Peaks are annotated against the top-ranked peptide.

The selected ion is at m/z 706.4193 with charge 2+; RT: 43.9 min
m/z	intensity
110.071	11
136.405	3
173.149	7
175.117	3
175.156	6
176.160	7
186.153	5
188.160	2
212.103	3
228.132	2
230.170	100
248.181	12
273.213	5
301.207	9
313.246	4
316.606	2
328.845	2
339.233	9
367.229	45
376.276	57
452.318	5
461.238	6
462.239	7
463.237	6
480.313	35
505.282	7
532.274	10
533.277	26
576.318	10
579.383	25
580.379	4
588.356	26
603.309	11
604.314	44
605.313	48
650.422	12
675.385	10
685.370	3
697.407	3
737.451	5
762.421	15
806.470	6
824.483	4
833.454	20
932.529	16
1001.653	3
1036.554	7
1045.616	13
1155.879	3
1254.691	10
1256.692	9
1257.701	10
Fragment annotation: 110.071: Imm-H | 230.170: whole tag | 339.233: a_1 | 367.229: b_1 | 376.276: y_1 | 452.318: a_2 | 480.313: b_2 | 579.383: b_3 | 588.356: y_3 | 650.422: b_4 | 675.385: y_4 | 697.407: prec-H2O^2+ | 737.451: b_5 | 762.421: y_5 | 806.470: b_6-H2O | 824.483: b_6 | 833.454: y_6 | 932.529: y_7 | 1036.554: b_8 | 1045.616: y_8
Leading candidate: [TMT6plex]-HLVASSPDK[TMT6plex]
Match confidence: very strong, 99%
Close rivals: -
Modified residues: a TMT 6/10/11-plex tag on the N-terminus and a TMT 6/10/11-plex tag on K9 | Theoretical neutral mass: 1410.8237 Da | Cleavages seen: 7 of 8 | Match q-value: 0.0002 | Protein: Corticosteroid-binding globulin (SERPINA6, A0A8C0MW95) | Species: Canis lupus | Residues whose order the peaks leave open: P7-D8

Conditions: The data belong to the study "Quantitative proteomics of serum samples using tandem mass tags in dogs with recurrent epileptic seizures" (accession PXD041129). Source organism: Canis lupus. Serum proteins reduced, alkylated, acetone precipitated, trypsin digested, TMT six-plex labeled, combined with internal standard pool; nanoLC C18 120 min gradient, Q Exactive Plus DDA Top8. Experimental condition: material: serum. The digest was prepared with trypsin.